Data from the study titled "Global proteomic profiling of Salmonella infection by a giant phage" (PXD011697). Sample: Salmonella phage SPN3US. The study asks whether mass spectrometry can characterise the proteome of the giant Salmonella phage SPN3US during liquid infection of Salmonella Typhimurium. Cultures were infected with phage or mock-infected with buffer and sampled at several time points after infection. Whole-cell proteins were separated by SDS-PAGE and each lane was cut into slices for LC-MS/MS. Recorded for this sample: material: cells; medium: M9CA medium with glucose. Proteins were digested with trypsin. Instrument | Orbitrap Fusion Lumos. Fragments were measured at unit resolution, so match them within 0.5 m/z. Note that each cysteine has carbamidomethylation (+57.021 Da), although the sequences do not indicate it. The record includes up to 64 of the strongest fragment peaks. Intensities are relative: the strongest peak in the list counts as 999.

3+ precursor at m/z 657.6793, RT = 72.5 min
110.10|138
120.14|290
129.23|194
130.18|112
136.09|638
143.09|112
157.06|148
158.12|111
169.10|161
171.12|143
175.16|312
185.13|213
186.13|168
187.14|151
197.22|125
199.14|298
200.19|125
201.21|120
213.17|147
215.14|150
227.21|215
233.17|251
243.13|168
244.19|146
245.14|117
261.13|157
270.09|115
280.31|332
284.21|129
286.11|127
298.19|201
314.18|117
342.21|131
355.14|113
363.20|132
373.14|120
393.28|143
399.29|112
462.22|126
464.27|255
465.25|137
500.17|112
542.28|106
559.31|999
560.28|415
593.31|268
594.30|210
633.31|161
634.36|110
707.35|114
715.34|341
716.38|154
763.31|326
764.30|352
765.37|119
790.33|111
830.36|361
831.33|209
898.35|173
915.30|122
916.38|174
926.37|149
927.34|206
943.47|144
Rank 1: GM(ox)GPENTLVLIDGVPVTSR (confidence 90%)
Molecular formula: C84H143N23O29S; Intensity explained: 31%; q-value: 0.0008; Observed mass: 1970.016 Da; Order taken from the database: G1-V9, G13-V14, T17-S18
Fragment ions: 175.16 [y1 +R]; 363.20 [y3 +TS]; 462.22 [y4 +V]; 559.31 [y5 +P]; 280.31 [y5²⁺]; 715.34 [y7 +GV]; 830.36 [y8 +D]; 943.47 [y9 +I]; 915.30 [b9]; 157.06 [y1-H2O]; 542.28 [y5-NH3]; 560.28 [y5 iso1]; 716.38 [y7 iso1]; 831.33 [y8 iso1]